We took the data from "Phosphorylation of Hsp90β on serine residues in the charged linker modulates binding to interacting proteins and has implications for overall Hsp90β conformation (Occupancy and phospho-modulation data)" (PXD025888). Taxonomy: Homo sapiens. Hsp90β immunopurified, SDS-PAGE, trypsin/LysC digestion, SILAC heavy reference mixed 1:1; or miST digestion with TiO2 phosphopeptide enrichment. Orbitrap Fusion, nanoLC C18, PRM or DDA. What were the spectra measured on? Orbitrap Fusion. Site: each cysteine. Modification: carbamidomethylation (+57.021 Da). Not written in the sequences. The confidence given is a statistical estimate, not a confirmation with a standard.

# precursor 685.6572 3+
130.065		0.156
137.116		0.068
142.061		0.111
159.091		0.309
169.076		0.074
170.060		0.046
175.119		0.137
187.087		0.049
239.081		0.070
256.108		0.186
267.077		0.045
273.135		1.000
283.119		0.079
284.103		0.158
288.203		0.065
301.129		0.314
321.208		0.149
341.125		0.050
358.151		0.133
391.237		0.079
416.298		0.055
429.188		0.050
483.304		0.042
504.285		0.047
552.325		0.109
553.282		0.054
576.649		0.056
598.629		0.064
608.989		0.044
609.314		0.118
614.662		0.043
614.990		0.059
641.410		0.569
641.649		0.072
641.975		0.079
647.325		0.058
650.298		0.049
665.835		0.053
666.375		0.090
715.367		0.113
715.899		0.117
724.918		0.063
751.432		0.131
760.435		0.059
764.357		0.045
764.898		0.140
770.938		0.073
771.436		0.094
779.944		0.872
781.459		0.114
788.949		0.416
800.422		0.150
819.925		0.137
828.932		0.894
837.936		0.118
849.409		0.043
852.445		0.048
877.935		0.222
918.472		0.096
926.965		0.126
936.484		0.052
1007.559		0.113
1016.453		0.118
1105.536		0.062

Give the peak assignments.
imm(W) at 159.09 | y1+ at 175.12 | a2+ at 273.14 | b2-H2O+ at 283.12 | b2-NH3+ at 284.10 | y2+ at 288.20 | b2+ at 301.13 | y5++ at 321.21 | b3-NH3+ at 341.13 | b3+ at 358.15 | y7-H3PO4++ at 391.24 | y3+ at 416.30 | b4+ at 429.19 | y9-H3PO4++ at 504.29 | b6-H2O+ at 609.31 | y5+ at 641.41 | y11-H3PO4++ at 665.84 | y12-H3PO4++ at 715.37 | y12++ at 764.36 | y13-H3PO4++ at 764.90 | y14-H3PO4++ at 800.42 | y15-H3PO4++ at 828.93 | y14++ at 849.41 | b8-H3PO4+ at 852.45 | y9-H3PO4+ at 1007.56 | y9+ at 1105.54

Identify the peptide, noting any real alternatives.
- NWGAVVRS(ph)PEGT(ph)PQKIR 99%

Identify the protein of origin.
Zinc finger C3HC-type protein 1 (ZC3HC1, Q86WB0), residues 17 to 33.